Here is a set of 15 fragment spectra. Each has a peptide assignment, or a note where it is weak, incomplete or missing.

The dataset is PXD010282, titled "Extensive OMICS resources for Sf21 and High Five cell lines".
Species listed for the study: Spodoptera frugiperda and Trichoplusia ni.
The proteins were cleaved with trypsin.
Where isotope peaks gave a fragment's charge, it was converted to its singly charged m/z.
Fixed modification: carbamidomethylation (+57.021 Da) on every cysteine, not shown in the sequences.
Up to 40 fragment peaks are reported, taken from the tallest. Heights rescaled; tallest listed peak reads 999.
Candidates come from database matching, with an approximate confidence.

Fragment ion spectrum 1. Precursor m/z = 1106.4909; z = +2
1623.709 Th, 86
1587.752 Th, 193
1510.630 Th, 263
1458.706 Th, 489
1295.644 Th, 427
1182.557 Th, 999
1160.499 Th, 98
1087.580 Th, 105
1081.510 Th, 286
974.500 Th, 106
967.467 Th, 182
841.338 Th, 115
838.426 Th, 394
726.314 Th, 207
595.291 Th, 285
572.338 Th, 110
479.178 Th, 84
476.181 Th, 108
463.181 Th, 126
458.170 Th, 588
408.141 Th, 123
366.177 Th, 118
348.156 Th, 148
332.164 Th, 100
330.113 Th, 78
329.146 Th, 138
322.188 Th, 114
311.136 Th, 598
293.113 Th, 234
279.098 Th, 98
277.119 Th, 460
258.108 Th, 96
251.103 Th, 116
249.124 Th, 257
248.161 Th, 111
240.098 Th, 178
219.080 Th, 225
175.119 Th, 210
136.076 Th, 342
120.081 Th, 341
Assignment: EQAM[Oxidation]ILGYETFADMSMETK via the M+1 peak
How sure: 90%
Backbone bonds with an ion: 7 of 18 | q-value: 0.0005
Peak annotations: b3-H2O = 311.136, b4-H2O = 458.170, immonium Y = 136.076, immonium F = 120.081, y6 = 726.314, b2-H2O = 240.098, b3 = 329.146, y7 = 841.338, y2 = 248.161, b4 = 476.181, internal AM[Oxidation]I = 332.164, y10 = 1160.499, b2 = 258.108

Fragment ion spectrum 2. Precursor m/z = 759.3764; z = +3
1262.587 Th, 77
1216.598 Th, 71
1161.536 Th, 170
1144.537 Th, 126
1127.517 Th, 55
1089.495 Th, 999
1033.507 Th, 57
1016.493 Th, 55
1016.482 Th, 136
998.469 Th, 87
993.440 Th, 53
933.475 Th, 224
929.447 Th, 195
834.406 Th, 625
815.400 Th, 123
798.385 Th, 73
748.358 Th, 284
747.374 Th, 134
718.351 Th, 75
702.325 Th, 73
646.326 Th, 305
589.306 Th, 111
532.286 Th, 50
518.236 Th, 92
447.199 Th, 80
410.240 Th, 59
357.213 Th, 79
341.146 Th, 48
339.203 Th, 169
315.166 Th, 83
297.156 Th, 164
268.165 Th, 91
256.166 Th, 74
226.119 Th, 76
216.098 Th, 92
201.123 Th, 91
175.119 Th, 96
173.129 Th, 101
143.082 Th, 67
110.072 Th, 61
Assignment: unassigned

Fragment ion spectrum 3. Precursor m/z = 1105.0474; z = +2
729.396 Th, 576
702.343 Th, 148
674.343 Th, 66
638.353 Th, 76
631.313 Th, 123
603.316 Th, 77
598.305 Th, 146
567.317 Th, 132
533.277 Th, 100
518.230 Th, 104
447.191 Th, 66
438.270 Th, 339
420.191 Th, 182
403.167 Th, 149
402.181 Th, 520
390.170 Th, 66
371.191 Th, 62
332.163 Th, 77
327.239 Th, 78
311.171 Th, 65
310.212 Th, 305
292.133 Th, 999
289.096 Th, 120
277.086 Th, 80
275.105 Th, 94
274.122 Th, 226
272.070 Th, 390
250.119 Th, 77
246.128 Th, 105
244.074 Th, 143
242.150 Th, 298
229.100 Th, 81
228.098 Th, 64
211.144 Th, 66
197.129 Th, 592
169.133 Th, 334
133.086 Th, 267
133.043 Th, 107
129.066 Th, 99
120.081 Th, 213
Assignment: AGLEM[Oxidation]IASENFTSLPVLQCL
How sure: 99%
Error: -0.2 ppm | Backbone bonds with an ion: 10 of 19 | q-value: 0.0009
Peak annotations: y2 = 292.133, y6 = 729.396, y3-H2O = 402.181, internal PVLQ = 438.270, internal LPV = 310.212, b3 = 242.150, y2-H2O = 274.122, immonium F = 120.081, y3 = 420.191, y3-NH3 = 403.167, b7 = 702.343, internal PVLQC = 598.305, b6-CH4SO = 567.317, b6 = 631.313, immonium C(cam) = 133.043, b5 = 518.230, y4 = 533.277, b2 = 129.066, internal M[Oxidation]IA = 332.163, a6 = 603.316, b7-CH4SO = 638.353, internal GLEM[Oxidation] = 447.191, internal LEM[Oxidation] = 390.170, b4 = 371.191

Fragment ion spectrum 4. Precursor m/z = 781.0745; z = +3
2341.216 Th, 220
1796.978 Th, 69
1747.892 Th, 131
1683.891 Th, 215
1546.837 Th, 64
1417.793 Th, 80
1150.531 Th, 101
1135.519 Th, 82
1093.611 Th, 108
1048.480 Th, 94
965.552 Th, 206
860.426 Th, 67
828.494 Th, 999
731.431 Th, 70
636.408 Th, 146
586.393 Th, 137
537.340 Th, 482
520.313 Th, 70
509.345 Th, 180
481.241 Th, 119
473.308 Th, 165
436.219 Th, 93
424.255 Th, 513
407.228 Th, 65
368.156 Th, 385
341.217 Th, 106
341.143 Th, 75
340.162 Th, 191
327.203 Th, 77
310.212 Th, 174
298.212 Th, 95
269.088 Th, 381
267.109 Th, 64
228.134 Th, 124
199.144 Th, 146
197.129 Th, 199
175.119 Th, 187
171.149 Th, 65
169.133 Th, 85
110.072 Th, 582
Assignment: D[Dehydrated]GNVLLHEM[Oxidation]QIQHPTASLIAR
How sure: 85%
Error: +0.4 ppm | Backbone bonds with an ion: 10 of 20
Peak annotations: y8 = 828.494, immonium H = 110.072, b4 = 368.156, b3 = 269.088, precursor = 2341.216, y15-CH4SO = 1683.891, y9 = 965.552, a4 = 340.162, y1 = 175.119, y15 = 1747.892, b5 = 481.241, y10 = 1093.611, internal LIA = 298.212, b10 = 1135.519, y13-CH4SO = 1417.793, internal NVL = 327.203, y16-CH4SO = 1796.978, b8 = 860.426, y14-CH4SO = 1546.837, internal HE = 267.109

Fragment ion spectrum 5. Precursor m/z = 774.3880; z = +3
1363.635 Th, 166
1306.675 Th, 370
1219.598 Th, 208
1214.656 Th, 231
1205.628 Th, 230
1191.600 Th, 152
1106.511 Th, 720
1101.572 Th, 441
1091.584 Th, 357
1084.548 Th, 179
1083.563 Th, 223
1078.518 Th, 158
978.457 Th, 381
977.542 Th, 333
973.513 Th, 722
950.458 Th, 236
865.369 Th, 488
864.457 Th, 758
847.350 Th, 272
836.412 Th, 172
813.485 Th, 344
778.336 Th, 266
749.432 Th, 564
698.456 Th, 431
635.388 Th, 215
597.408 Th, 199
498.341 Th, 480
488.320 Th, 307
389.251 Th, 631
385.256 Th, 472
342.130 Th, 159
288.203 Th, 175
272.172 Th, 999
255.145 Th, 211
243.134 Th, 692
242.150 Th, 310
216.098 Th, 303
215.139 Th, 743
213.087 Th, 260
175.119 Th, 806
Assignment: FRDTEESLQLQCDTVLLPR via the M+1 peak
How sure: 90%
Backbone bonds with an ion: 13 of 18 | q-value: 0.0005
Peak annotations: y2 = 272.172, y1 = 175.119, y8 = 973.513, b9 = 1106.511, b7 = 865.369, y4 = 498.341, y3 = 385.256, y9 = 1101.572, y6 = 698.456, b8 = 978.457, y7 = 813.485, internal LQ = 242.150, b6 = 778.336, a8 = 950.458, y10 = 1214.656, y9-H2O = 1083.563, y2-NH3 = 255.145, b10 = 1219.598, y5 = 597.408, y9-NH3 = 1084.548, a9 = 1078.518, a10 = 1191.600

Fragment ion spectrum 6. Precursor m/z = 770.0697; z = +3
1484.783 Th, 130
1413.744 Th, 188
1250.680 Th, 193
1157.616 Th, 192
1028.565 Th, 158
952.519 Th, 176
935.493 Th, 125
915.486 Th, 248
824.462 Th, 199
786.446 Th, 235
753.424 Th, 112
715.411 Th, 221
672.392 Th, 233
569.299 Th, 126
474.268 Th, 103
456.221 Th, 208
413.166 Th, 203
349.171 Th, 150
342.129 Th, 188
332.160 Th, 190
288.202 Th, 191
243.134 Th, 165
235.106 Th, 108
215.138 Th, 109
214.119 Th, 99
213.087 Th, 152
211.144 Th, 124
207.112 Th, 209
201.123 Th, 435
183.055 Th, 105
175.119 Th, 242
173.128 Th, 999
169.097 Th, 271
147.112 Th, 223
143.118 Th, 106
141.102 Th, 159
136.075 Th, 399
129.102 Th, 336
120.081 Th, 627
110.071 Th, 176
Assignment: FSPAYIDVEKEIEAGALGEIR via the M+1 peak
How sure: 99%
Backbone bonds with an ion: 10 of 20 | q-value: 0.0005
Peak annotations: immonium F = 120.081, immonium Y = 136.075, y9 = 915.486, y1 = 175.119, y8 = 786.446, y7 = 715.411, a2 = 207.112, y11 = 1157.616, y2 = 288.202, b3 = 332.160, y10 = 1028.565, b2 = 235.106, y4 = 474.268

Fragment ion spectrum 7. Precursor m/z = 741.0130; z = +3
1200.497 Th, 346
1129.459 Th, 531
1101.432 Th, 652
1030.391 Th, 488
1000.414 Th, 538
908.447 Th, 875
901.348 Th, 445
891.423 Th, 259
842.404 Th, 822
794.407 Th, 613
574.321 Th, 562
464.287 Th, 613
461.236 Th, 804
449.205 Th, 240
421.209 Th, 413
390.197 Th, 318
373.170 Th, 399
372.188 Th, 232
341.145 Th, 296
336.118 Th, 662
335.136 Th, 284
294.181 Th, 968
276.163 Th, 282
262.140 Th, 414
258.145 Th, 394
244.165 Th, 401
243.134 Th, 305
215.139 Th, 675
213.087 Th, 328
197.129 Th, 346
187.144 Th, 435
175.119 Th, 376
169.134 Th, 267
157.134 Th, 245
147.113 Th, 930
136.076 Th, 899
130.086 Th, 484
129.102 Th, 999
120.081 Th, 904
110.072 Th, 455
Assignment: VPAHW[Dioxidation]M[Oxidation]TEEAINGYLAQDK
How sure: 80%
Peak annotations: y1-H2O = 129.102, y1 = 147.113, immonium Y = 136.076, y8 = 908.447, y4 = 461.236, y7 = 794.407, y5 = 574.321, b8 = 1000.414, b9 = 1129.459, y1-NH3 = 130.086, immonium H = 110.072, y2 = 262.140, y3-NH3 = 373.170, b10 = 1200.497, b2 = 197.129, y3 = 390.197, internal NGY = 335.136, a2 = 169.134, y8-NH3 = 891.423, y3-H2O = 372.188

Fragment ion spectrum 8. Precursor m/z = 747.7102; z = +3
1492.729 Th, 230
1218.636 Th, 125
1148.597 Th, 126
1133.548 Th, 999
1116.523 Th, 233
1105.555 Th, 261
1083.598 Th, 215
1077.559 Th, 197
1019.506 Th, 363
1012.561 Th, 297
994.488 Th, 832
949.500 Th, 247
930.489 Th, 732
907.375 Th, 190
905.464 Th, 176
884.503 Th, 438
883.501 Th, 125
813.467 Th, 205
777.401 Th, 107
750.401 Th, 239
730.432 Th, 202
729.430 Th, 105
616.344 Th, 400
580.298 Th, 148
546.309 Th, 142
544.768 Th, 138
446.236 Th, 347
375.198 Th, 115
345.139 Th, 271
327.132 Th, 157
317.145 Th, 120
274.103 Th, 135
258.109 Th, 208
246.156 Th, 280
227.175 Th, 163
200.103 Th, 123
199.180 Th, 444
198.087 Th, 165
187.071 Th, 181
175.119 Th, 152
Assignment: LIEHFHQNNIPM[Oxidation]GLATSSSK via the M+1 peak
How sure: 90%
Backbone bonds with an ion: 8 of 19 | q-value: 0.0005
Peak annotations: b9 = 1133.548, y10 = 994.488, y10-CH4SO = 930.489, a2 = 199.180, b8 = 1019.506, a9 = 1105.555, y8 = 750.401, b9-NH3 = 1116.523, b7 = 905.464, b2 = 227.175, y6 = 580.298, b6 = 777.401

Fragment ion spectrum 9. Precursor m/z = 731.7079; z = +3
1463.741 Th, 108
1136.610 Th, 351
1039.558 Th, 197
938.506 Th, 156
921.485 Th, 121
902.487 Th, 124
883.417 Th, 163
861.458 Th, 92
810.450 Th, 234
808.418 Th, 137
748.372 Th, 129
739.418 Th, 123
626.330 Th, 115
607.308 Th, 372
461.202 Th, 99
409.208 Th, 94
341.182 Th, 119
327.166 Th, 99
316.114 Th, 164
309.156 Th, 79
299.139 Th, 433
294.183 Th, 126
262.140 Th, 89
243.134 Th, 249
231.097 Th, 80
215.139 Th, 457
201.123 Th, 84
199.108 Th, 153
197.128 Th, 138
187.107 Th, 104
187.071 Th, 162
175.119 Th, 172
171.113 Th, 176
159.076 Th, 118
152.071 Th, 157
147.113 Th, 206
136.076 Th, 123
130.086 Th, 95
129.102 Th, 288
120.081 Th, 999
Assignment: ELFPDKPELQIFEPTFDK
How sure: 90%
Error: -1.0 ppm | Backbone bonds with an ion: 7 of 17 | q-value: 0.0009
Peak annotations: immonium F = 120.081, a2 = 215.139, y5 = 607.308, y1-H2O = 129.102, b2 = 243.134, y1 = 147.113, y7 = 883.417, internal PDK = 341.182, y12 = 1463.741, internal PTFD = 461.202, y1-NH3 = 130.086, y3 = 409.208, y2 = 262.140

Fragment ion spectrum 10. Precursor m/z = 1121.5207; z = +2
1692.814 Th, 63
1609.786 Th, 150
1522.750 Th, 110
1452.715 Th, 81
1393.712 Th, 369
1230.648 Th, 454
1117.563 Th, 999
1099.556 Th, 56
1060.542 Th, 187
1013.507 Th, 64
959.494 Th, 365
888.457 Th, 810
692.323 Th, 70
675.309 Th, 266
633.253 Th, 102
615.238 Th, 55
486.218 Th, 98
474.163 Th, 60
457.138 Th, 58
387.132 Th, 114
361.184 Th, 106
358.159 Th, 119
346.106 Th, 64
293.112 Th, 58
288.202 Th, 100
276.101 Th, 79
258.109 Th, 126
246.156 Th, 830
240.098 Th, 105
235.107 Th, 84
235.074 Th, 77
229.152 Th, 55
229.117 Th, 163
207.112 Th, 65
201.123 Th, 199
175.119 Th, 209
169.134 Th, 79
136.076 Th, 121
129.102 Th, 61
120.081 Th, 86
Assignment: DLEQM[Oxidation]SEYLGTAPVW[Dioxidation]LDAR
How sure: 85%
Error: +0.4 ppm | Backbone bonds with an ion: 14 of 18 | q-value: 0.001
Peak annotations: y10 = 1117.563, y2 = 246.156, y7 = 888.457, y11 = 1230.648, y12 = 1393.712, y8 = 959.494, y5-NH3 = 675.309, y1 = 175.119, a2 = 201.123, y9 = 1060.542, b2 = 229.117, y14 = 1609.786, internal EQ = 258.109, immonium Y = 136.076, b3 = 358.159, y13 = 1522.750, y3 = 361.184, internal EQ-H2O = 240.098, b5 = 633.253, b4 = 486.218, internal QM[Oxidation] = 276.101, internal M[Oxidation]S = 235.074, y15-CH4SO = 1692.814, internal EY = 293.112, y10-H2O = 1099.556, b5-H2O = 615.238

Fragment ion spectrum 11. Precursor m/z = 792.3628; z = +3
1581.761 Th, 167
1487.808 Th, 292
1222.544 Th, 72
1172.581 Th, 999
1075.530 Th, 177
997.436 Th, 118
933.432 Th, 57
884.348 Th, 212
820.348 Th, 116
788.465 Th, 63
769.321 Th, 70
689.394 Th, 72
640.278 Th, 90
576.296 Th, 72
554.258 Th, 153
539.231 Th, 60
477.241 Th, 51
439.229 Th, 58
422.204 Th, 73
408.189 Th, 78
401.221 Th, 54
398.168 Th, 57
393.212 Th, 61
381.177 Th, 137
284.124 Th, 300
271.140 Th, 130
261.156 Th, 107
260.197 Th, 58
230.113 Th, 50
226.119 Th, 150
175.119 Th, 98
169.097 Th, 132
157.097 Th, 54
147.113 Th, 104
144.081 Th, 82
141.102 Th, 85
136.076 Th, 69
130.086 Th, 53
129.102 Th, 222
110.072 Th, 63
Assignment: VGNPADPTTQNGPQIDETMM[Oxidation]NK via the M+1 peak
How sure: 85%
Competing matches: VGNPADPTTQNGPQIDETM[Oxidation]MNK via the M+1 peak 10%
Backbone bonds with an ion: 13 of 21 | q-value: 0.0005
Peak annotations, taking the likeliest candidate: internal PAD = 284.124, a2 = 129.102, y7 = 884.348, b6 = 554.258, internal PADP = 381.177, b3 = 271.140, y8 = 997.436, y7-CH4SO = 820.348, y2 = 261.156, y1 = 147.113, y5 = 640.278, y3 = 408.189, b5-NH3 = 422.204, y10 = 1222.544, y6 = 769.321, y4 = 539.231, b5 = 439.229, y8-CH4SO = 933.432, internal NPAD = 398.168, b2 = 157.097, y1-NH3 = 130.086

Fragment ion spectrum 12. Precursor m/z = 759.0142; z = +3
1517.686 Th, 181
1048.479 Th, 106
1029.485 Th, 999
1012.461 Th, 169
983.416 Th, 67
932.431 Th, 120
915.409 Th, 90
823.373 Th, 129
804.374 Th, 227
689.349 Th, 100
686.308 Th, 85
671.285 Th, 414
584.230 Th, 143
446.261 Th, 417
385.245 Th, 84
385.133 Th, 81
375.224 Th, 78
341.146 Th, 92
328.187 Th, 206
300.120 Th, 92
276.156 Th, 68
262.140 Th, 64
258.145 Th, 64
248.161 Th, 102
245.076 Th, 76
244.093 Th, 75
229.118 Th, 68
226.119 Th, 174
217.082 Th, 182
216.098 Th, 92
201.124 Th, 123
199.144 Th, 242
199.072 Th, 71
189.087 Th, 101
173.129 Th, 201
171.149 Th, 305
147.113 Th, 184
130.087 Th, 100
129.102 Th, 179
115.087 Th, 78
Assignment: VVEVNTETDEEPQDNEPTTK via the M+1 peak
How sure: 90%
Backbone bonds with an ion: 9 of 19 | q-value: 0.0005
Peak annotations: y9 = 1029.485, y4 = 446.261, a2 = 171.149, b2 = 199.144, y7 = 804.374, b3 = 328.187, y1 = 147.113, internal TD = 217.082, y1-H2O = 129.102, internal PQ = 226.119, y9-NH3 = 1012.461, internal PQDNE = 584.230, internal VE-CO = 201.124, y8 = 932.431, y2 = 248.161, internal TD-CO = 189.087, y1-NH3 = 130.087, y6 = 689.349, internal NT = 216.098, internal PQD = 341.146, y8-NH3 = 915.409, internal DE = 245.076, internal QD = 244.093, internal TD-H2O = 199.072, internal VE = 229.118

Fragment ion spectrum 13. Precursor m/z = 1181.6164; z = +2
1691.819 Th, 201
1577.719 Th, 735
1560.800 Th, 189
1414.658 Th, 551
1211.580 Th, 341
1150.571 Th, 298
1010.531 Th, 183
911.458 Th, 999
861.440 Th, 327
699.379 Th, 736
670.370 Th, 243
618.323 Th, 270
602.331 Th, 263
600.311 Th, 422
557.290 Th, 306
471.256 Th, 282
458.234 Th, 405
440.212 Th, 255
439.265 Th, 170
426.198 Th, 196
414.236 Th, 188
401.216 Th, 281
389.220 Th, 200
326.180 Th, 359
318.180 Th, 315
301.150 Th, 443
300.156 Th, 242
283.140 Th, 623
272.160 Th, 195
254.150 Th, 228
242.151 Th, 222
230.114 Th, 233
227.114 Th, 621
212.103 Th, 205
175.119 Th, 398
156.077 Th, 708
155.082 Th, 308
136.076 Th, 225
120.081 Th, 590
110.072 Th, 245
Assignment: ATQLGFIASQEEILSTAYLVAH
How sure: 99%
Error: -1.4 ppm | Backbone bonds with an ion: 11 of 21 | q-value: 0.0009
Peak annotations: y1 = 156.077, b3-H2O = 283.140, y2 = 227.114, immonium F = 120.081, b3 = 301.150, b6-H2O = 600.311, y3 = 326.180, y8 = 861.440, internal LGF = 318.180, b2-H2O = 155.082, b5 = 471.256, b6 = 618.323, y5 = 602.331, immonium H = 110.072, internal TQ = 230.114, internal IAS-H2O = 254.150, immonium Y = 136.076, internal QL = 242.151, internal TQ-H2O = 212.103, internal GFIA = 389.220, internal IAS = 272.160, y14 = 1560.800, b4 = 414.236, y4 = 439.265

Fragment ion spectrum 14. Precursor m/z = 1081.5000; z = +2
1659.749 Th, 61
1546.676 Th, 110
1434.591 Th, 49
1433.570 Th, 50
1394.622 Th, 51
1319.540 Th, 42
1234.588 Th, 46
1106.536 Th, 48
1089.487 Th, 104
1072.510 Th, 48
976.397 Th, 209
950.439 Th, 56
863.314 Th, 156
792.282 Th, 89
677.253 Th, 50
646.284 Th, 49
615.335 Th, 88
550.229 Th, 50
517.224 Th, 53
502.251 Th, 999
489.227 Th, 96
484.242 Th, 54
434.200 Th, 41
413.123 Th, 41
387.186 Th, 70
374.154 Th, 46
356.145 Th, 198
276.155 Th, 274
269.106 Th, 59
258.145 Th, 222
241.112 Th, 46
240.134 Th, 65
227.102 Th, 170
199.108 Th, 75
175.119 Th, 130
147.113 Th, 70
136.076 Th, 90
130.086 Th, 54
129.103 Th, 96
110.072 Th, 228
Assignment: FTMHCDALIDDNLLPEEK via the M+1 peak
How sure: 99%
Backbone bonds with an ion: 12 of 17 | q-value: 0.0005
Peak annotations: y4 = 502.251, y2 = 276.155, immonium H = 110.072, y2-H2O = 258.145, b8 = 976.397, internal PEE = 356.145, internal PE = 227.102, b7 = 863.314, b13 = 1546.676, b9 = 1089.487, y1-H2O = 129.103, a4 = 489.227, b6 = 792.282, y5 = 615.335, internal PE-CO = 199.108, y3-H2O = 387.186, y1 = 147.113, b14 = 1659.749, internal MH = 269.106, y4-H2O = 484.242, y1-NH3 = 130.086, b4 = 517.224, b5 = 677.253, b12 = 1433.570, y9 = 1072.510, internal MH-CO = 241.112, b11 = 1319.540, internal HCD = 413.123

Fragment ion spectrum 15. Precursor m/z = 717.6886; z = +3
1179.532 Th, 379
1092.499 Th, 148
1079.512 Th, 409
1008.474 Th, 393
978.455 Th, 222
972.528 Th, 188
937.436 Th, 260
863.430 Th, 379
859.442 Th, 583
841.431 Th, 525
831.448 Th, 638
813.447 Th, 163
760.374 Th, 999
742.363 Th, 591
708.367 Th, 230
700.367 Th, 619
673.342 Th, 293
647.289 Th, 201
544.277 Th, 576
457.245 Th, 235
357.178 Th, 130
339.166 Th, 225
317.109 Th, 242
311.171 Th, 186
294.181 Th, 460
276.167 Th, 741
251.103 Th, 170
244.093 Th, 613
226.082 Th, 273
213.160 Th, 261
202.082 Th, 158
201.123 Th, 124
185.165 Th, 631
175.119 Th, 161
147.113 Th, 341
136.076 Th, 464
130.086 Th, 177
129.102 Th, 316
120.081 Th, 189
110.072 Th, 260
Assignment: IVAHHDSVISNDYGVSYFK
How sure: 99%
Error: +0.3 ppm | Backbone bonds with an ion: 13 of 18 | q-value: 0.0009
Peak annotations: b7 = 760.374, a8 = 831.448, a2 = 185.165, y6 = 700.367, b7-H2O = 742.363, b8 = 859.442, y4 = 544.277, b8-H2O = 841.431, immonium Y = 136.076, y2 = 294.181, y7 = 863.430, y10 = 1179.532, y1 = 147.113, y1-H2O = 129.102, b6 = 673.342, b2 = 213.160, immonium H = 110.072, internal SND = 317.109, y3 = 457.245, y8 = 978.455, immonium F = 120.081, b9 = 972.528, y1-NH3 = 130.086, internal SY = 251.103, internal SN = 202.082, y9 = 1092.499, internal IS = 201.123